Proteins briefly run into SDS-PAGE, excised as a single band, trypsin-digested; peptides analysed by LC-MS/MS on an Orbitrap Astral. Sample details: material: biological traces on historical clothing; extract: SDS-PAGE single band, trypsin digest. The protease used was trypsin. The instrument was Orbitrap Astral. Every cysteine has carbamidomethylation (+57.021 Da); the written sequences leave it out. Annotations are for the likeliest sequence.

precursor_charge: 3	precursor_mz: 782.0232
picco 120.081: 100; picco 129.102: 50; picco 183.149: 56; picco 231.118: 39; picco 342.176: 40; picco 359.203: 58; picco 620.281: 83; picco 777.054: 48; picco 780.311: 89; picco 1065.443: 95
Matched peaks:
  359.20 y3 +PSR
  620.28 y5 +TC
  780.31 y6 +C
  1065.44 y9 +GEV
  342.18 y3-NH3
  231.12 internal MV
  120.08 imm F
Plausible peptides:
1. AAEGMVLAFFNQGEVCTCPSR - 60%